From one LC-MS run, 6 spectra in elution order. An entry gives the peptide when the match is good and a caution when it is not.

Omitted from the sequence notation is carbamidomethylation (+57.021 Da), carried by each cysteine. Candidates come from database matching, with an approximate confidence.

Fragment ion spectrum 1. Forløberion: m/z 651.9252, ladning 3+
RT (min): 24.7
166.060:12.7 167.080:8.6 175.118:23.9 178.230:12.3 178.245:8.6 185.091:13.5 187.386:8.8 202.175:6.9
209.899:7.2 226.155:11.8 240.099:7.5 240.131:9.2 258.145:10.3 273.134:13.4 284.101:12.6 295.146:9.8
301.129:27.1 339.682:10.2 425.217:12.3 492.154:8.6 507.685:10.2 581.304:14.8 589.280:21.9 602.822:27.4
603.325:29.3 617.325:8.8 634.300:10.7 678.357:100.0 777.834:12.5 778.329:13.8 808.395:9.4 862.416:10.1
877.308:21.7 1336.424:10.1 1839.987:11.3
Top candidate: no confident match

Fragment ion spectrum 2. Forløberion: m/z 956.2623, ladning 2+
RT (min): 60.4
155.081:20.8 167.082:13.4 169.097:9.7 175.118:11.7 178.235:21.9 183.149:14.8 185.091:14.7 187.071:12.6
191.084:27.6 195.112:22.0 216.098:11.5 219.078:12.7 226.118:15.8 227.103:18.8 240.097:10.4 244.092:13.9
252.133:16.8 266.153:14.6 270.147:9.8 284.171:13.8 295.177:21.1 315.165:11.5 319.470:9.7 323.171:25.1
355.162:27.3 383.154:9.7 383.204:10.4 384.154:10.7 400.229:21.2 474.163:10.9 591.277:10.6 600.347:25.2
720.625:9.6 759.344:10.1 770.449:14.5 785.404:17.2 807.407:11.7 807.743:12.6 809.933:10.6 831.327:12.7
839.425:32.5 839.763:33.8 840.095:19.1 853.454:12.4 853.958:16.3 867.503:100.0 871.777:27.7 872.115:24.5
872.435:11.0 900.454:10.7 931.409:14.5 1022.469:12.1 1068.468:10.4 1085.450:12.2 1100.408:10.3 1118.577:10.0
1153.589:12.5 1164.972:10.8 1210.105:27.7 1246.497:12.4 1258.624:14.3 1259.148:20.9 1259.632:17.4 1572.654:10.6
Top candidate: no confident match

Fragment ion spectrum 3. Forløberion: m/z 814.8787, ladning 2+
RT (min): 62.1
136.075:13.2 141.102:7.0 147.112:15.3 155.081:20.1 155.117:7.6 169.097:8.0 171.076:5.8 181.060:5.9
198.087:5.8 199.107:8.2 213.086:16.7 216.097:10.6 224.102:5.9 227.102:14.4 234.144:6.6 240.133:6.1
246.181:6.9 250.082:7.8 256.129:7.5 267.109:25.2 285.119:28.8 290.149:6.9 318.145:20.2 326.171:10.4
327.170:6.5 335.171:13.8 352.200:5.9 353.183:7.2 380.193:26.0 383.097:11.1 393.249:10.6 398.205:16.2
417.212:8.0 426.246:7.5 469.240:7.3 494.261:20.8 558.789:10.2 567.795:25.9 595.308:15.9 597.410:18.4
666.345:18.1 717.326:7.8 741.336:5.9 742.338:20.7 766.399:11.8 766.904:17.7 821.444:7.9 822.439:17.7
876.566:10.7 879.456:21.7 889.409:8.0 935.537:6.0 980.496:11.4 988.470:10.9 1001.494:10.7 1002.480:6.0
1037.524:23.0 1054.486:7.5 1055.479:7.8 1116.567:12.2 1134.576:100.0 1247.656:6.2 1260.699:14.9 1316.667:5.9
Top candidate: unidentified

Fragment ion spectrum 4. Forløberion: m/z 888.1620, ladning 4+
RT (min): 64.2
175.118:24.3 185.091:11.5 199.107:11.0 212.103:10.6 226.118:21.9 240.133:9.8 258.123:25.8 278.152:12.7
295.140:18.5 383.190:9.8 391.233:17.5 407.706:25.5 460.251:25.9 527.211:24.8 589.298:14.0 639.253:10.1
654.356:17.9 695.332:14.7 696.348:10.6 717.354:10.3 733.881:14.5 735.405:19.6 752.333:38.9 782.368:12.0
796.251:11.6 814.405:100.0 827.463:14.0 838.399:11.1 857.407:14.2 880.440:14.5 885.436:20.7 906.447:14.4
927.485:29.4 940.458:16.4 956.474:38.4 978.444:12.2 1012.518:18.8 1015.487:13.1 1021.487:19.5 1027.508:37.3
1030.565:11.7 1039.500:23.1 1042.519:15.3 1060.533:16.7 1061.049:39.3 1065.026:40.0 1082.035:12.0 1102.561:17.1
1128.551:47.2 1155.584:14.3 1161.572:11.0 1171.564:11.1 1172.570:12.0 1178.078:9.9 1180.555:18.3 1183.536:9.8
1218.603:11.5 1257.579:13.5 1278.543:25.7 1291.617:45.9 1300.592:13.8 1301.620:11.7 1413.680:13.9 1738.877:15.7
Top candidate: not identified

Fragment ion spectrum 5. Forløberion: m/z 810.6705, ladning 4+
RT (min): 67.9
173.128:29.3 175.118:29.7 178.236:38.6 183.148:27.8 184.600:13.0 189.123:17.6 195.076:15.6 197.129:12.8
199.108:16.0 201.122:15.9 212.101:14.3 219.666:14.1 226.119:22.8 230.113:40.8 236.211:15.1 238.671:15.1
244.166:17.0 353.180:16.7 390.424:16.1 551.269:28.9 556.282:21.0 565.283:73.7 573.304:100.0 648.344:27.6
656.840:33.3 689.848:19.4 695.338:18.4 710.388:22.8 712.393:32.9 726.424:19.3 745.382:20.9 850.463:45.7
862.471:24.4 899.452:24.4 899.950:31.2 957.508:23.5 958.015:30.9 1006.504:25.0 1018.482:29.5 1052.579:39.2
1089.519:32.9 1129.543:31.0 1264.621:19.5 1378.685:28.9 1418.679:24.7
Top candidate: RKQELANSSDVTLPDRPLS(+79.97)PPLTAPPTMK
Estimated probability: 90%
Explained intensity: 39%; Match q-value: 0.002; Taxon: Mus musculus
Annotated peaks:
173.128:29.3 [unknown] 175.118:29.7 [unknown] 178.236:38.6 [unknown] 183.148:27.8 [unknown] 184.600:13.0 [unknown] 189.123:17.6 [unknown] 195.076:15.6 [unknown] 197.129:12.8 [unknown]
199.108:16.0 [unknown] 201.122:15.9 [unknown] 212.101:14.3 [unknown] 219.666:14.1 [unknown] 226.119:22.8 [unknown] 230.113:40.8 [y4-17^2+] 236.211:15.1 [unknown] 238.671:15.1 [unknown]
244.166:17.0 [unknown] 353.180:16.7 [unknown] 390.424:16.1 [unknown] 551.269:28.9 [unknown] 556.282:21.0 [y5-17] 565.283:73.7 [b10^2+] 573.304:100.0 [y5] 648.344:27.6 [unknown]
656.840:33.3 [unknown] 689.848:19.4 [unknown] 695.338:18.4 [unknown] 710.388:22.8 [unknown] 712.393:32.9 [unknown] 726.424:19.3 [b6] 745.382:20.9 [y7] 850.463:45.7 [y16-98^2+]
862.471:24.4 [unknown] 899.452:24.4 [y16^2+] 899.950:31.2 [y16^2+ isotope] 957.508:23.5 [unknown] 958.015:30.9 [unknown] 1006.504:25.0 [y18^2+] 1018.482:29.5 [unknown] 1052.579:39.2 [y10]
1089.519:32.9 [unknown] 1129.543:31.0 [b10] 1264.621:19.5 [unknown] 1378.685:28.9 [unknown] 1418.679:24.7 [unknown]

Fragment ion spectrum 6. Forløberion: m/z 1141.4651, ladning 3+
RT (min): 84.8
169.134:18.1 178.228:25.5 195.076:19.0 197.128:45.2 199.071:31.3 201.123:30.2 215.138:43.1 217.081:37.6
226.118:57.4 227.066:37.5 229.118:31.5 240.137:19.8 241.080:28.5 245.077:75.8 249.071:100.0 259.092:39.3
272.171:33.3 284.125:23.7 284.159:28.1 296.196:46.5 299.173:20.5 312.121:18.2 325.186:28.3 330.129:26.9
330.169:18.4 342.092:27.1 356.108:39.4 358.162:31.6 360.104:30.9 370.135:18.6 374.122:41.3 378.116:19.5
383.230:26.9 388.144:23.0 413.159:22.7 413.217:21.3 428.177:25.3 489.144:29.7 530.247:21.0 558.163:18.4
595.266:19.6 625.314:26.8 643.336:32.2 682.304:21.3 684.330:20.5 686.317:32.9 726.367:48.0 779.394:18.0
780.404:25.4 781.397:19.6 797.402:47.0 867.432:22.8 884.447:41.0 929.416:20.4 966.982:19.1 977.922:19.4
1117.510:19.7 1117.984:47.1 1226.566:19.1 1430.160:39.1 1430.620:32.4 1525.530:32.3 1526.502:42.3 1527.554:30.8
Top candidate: unknown

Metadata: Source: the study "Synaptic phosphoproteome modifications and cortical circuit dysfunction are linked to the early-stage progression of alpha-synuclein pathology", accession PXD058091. The sample was taken from Mus musculus. Sample conditions: strain: C57; material: sensorimotor cortex homogenate; treatment: alpha-synuclein preformed fibrils; time: 3 months post-injection; extract: phosphopeptide enrichment (PolyMAC). Digestion protease: trypsin. Fragment spectra were generated by HCD and measured on Orbitrap Fusion Lumos.